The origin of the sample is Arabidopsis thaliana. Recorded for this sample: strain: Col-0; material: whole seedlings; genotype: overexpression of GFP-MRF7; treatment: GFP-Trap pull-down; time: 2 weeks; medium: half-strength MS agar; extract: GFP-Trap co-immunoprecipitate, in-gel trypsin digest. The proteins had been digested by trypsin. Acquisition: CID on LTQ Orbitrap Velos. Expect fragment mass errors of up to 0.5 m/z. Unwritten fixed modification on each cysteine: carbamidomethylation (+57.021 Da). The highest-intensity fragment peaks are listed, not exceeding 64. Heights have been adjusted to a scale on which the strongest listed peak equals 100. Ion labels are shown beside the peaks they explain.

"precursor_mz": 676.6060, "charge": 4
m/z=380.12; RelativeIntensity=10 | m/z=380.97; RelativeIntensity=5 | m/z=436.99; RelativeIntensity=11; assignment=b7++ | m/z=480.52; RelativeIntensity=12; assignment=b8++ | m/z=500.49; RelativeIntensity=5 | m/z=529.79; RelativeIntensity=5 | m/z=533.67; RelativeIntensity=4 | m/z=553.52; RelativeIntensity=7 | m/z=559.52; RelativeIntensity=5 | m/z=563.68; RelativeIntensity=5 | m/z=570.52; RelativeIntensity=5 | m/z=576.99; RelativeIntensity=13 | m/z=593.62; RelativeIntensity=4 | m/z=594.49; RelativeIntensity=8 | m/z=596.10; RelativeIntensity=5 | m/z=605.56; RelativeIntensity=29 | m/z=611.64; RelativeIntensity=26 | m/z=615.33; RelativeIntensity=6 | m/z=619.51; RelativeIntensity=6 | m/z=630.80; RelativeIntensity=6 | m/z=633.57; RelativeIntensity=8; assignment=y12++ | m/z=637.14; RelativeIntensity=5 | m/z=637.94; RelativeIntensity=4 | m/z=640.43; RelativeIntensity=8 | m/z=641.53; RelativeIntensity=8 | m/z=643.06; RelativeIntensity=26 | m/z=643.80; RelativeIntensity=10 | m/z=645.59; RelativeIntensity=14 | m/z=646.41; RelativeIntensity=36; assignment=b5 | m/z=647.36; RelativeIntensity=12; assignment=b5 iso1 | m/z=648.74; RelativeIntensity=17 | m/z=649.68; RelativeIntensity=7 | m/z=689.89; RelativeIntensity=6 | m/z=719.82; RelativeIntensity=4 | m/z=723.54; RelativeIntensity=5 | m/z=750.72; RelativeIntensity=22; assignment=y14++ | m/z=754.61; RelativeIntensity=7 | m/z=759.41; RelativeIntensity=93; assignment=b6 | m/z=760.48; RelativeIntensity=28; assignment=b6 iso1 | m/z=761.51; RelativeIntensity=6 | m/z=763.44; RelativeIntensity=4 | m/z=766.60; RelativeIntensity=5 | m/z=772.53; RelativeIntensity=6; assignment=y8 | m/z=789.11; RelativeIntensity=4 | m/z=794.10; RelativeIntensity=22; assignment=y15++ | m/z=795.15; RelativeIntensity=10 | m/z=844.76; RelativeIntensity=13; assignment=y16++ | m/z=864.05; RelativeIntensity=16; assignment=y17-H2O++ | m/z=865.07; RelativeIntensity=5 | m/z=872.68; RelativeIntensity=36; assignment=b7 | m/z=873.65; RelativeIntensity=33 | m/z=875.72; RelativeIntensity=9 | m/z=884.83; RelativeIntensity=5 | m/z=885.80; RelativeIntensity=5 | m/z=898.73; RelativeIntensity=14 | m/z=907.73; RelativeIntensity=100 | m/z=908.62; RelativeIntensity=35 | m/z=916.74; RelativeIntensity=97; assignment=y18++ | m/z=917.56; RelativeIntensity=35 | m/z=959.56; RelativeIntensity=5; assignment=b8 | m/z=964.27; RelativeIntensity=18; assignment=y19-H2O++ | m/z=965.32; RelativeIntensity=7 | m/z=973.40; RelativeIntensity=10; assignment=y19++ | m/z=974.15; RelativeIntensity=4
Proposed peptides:
* RVEFNIISGTSM[Oxidation]SCPHVSGLAALLK, highly likely
Mods: oxidation on M12; Chemical formula: C117H195N33O36S2; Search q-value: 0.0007; Observed mass: 2702.395 Da; Stretches of unproven order: R1-N5, M12-S13, C14-V17, S18-K25